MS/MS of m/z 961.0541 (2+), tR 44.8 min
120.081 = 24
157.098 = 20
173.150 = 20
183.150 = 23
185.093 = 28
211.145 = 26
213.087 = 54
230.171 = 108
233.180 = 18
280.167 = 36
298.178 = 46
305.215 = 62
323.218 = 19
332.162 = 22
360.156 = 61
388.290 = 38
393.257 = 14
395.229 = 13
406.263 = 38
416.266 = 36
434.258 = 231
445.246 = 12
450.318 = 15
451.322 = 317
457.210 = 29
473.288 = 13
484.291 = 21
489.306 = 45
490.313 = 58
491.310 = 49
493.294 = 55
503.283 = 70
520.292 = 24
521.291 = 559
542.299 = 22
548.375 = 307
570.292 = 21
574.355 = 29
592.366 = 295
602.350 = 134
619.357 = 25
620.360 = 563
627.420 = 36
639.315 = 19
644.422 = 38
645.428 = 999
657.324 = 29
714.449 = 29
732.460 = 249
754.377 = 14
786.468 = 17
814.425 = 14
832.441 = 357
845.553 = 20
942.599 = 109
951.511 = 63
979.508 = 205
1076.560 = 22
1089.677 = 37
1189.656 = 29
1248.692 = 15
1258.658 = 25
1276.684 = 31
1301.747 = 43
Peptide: (+304.21)-ESVPDFPLSPPK(+304.21)
Est. probability: 0.99
Close rivals: n/a
PTMs: a TMTpro tag on the N-terminus and a TMTpro tag on K12; Theoretical neutral mass: 1920.0854 Da; Precursor error: +4.3 ppm; Matched intensity: 89%; Protein's organism: Mus musculus; Measured neutral mass: 1920.094 Da; Residues the ladder does not order: P4-D5
Explained peaks:
F immonium: 120.081
int SP-CO: 157.098
int PL-CO: 183.150
int SP: 185.093
int PL: 211.145
int PD: 213.087
int PLS-H2O: 280.167
int PLS: 298.178
whole tag: 305.215
int PDF: 360.156
int PLSP: 395.229
a1: 406.263
b1: 434.258
int FPLS: 445.246
y1: 451.322
int PDFP: 457.210
a2: 493.294
b2-H2O: 503.283
b2: 521.291
y2: 548.375
int PDFPL: 570.292
a3: 592.366
b3-H2O: 602.350
b3: 620.360
y3-H2O: 627.420
y3: 645.428
int PDFPLS: 657.324
y4-H2O: 714.449
y4: 732.460
b5-H2O: 814.425
b5: 832.441
y5: 845.553
y6: 942.599
a6: 951.511
b6: 979.508
b7: 1076.560
y7: 1089.677
b8: 1189.656
a9: 1248.692
b9-H2O: 1258.658
b9: 1276.684
y9: 1301.747

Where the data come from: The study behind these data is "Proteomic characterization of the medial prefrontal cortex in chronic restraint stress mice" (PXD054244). Sample: Mus musculus. Sample details: material: medial prefrontal cortex. Proteolysis was carried out with trypsin. What were the spectra measured on? Orbitrap Fusion Lumos.